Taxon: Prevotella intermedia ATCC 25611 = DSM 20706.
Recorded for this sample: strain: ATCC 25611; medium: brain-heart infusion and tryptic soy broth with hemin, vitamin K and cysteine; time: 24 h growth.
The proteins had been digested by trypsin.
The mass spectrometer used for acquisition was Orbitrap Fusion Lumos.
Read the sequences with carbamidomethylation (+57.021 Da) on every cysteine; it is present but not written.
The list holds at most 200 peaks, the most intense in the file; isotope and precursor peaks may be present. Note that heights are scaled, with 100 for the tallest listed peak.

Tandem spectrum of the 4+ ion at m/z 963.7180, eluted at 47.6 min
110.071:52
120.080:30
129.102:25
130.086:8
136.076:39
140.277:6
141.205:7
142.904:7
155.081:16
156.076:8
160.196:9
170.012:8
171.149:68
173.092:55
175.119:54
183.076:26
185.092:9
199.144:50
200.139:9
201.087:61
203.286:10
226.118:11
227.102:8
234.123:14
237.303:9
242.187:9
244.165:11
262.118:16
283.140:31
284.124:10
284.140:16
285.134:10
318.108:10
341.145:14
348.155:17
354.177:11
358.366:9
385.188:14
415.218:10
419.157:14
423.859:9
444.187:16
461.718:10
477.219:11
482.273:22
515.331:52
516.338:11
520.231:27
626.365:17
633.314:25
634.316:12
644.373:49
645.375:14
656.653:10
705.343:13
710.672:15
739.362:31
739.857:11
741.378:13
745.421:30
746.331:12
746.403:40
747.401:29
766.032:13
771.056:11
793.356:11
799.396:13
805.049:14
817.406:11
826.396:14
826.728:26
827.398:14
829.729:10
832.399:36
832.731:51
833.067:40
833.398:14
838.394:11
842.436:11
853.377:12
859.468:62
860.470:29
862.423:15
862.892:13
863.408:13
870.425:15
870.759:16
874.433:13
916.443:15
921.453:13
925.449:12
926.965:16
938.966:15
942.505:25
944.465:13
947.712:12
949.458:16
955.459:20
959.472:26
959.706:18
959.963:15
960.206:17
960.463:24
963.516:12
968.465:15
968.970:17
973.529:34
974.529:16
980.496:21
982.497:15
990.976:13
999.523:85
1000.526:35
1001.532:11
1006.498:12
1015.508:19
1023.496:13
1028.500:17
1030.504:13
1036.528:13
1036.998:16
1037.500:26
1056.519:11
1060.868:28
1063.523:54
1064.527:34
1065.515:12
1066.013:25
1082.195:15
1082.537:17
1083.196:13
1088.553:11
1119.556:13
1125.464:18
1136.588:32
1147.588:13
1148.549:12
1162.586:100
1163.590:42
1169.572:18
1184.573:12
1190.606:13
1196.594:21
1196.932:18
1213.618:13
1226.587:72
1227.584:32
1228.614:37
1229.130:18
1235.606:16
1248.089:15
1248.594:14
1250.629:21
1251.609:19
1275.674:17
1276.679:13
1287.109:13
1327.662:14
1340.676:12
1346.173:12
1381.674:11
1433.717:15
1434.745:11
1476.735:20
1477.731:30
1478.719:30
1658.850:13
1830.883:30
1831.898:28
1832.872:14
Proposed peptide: [Acetyl]-SAFNFHTYDIDRVDVLHGPQGTLYGM[Oxidation]NTEGGLIR (0.35)
Neutral mass: 3850.843 Da
Assignments: imm(H) (110.071), imm(F) (120.080), imm(Y) (136.076), a2 (173.092), y1 (175.119), b2-H2O (183.076), b2 (201.087), internal GPQ (283.140), b3 (348.155), b4-H2O (444.187), y5 (515.331), y5 M+1 (516.338), y6-H2O (626.365), y6 (644.373), y6 M+1 (645.375), b18 3+ (710.672), y7 (745.421), b6 (746.331), b22 3+ (838.394), y8-NH3 (842.436), b14-H2O 2+ (853.377), y8 (859.468), y8 M+1 (860.470), y9-CH4SO (942.505), precursor-CH4SO 4+ (947.712), b25 3+ (949.458), precursor-NH3 4+ (959.472), b16 2+ (968.465), b16 2+ M+1 (968.970), y10-CH4SO (999.523), y10-CH4SO M+1 (1000.526), y10-CH4SO M+2 (1001.532), y9 (1006.498), y19 2+ (1015.508), b17 2+ (1036.998), b17 2+ M+1 (1037.500), y10 (1063.523), y10 M+1 (1064.527), b18 2+ (1065.515), b18 2+ M+1 (1066.013), b9 (1125.464), y11-CH4SO (1162.586), y11-CH4SO M+1 (1163.590), y11 (1226.587), y11 M+1 (1227.584), b22-H2O 2+ (1248.089), b22-H2O 2+ M+1 (1248.594), y12-CH4SO (1275.674), y12-CH4SO M+1 (1276.679), y16-CH4SO (1658.850)